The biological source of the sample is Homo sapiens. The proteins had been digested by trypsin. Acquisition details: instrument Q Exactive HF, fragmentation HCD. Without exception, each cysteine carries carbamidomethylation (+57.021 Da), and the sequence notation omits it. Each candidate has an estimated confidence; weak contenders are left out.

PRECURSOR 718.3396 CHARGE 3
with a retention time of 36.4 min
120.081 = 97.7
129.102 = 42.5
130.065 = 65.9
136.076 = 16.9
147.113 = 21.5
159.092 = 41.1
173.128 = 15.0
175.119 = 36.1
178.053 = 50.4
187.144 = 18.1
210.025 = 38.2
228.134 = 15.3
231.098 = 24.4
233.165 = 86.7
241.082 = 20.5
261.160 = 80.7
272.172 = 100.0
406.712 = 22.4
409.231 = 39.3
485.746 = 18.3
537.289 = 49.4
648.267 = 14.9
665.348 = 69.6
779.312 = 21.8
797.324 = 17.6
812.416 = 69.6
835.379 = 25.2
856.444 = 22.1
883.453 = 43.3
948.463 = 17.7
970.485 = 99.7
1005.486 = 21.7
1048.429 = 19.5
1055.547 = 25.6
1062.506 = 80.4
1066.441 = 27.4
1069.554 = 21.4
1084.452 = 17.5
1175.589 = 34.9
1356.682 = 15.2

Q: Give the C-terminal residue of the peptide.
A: Residue: arginine (R).

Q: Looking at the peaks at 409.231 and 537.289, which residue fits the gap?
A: The residue mass of glutamine (Q) is 128.059, which matches the gap of 128.058.

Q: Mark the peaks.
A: 175.119 y1, 272.172 y2, 409.231 y3, 537.289 y4, 665.348 y5, 812.416 y6, 406.712 y6^2+, 883.453 y7, 970.485 y8, 485.746 y8^2+, 1069.554 y9, 1356.682 y11, 797.324 b7, 1084.452 b9, 241.082 b2-H2O, 779.312 b7-H2O, 1066.441 b9-H2O, 231.098 a2, 120.081 imm. F, 159.092 imm. W

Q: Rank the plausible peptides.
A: EEGVNHMWTVSAFQQHPR
Assignment confidence: confident